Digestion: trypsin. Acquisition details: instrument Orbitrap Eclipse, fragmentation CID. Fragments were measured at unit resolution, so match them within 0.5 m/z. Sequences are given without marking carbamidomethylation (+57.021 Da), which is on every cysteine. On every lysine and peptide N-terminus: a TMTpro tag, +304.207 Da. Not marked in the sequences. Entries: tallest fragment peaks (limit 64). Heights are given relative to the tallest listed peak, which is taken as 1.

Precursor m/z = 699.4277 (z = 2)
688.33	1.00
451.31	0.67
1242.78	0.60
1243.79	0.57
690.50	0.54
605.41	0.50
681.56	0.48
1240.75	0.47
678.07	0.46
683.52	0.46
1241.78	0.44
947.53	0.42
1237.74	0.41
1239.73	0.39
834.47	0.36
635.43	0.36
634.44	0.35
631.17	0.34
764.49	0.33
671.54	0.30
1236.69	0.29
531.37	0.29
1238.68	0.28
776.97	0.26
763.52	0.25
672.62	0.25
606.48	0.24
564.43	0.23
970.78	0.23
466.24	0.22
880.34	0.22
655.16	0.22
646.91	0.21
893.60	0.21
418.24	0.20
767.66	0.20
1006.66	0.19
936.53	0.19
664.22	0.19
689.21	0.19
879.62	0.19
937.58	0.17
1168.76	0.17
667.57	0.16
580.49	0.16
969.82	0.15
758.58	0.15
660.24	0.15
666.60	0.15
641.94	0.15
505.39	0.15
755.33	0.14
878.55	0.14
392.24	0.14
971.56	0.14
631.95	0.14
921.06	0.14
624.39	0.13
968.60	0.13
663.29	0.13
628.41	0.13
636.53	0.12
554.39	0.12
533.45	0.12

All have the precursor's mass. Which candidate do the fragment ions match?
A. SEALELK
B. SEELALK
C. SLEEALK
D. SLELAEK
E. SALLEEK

Select C (SLEEALK). Ion types: b and y; matched: 6 for A, 8 for B, 12 for C, 9 for D and 6 for E.

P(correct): 0.99
Fragment ions:
m/z 451.31: y1+
m/z 564.43: y2+
m/z 635.43: y3+
m/z 764.49: y4+
m/z 893.60: y5+
m/z 1006.66: y6+
m/z 392.24: b1+
m/z 505.39: b2+
m/z 634.44: b3+
m/z 763.52: b4+
m/z 834.47: b5+
m/z 947.53: b6+
m/z 690.50: parent-H2O++
m/z 636.53: y3+ isotope